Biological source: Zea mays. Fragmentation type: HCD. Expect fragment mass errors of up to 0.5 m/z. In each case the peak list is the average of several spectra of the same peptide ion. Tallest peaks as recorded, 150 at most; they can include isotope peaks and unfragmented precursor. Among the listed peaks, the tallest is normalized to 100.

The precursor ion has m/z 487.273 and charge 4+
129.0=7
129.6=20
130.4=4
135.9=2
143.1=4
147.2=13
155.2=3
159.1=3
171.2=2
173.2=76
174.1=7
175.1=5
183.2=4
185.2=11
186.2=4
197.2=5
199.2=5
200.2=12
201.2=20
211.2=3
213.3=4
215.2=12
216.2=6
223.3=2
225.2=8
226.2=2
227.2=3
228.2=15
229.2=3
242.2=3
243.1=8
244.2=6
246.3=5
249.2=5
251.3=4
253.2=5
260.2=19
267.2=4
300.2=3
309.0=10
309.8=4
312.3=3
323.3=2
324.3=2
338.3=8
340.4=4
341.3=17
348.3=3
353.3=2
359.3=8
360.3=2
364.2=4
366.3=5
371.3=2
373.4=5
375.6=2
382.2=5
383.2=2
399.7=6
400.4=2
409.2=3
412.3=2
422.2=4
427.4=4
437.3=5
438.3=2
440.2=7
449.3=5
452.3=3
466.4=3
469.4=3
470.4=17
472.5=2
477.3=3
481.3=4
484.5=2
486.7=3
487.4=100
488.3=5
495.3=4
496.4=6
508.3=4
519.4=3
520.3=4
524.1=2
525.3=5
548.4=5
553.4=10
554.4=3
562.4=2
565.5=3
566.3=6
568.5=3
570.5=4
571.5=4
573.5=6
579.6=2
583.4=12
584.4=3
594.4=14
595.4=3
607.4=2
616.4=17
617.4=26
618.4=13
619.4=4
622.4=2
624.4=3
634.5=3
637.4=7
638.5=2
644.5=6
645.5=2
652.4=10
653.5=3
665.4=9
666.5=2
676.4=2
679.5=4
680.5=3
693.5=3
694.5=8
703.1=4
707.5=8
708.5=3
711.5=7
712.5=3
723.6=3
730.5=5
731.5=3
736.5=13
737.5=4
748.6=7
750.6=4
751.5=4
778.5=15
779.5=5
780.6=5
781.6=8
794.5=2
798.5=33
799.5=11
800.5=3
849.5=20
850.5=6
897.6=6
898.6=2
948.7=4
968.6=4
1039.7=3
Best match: TVIVEHDLAAVSQSHIVK
Posterior probability: 0.99
Mods: none; Elemental formula: C86H144N24O27; Intensity explained: 23%; Cleavages seen: 12 of 17
Fragment matches: 173.2 = a2, 798.5 = y7, 201.2 = b2, 228.2 = y2-H2O, 147.2 = y1, 583.4 = y5, 799.5 = y7 isotope, 359.3 = y3, 781.6 = y7-NH3, 711.5 = y6, 897.6 = y8, 496.4 = y4, 246.3 = y2, 968.6 = y9, 679.5 = b6, 1039.7 = y10, 584.4 = y5 isotope, 712.5 = y6 isotope, 898.6 = y8 isotope, 360.3 = y3 isotope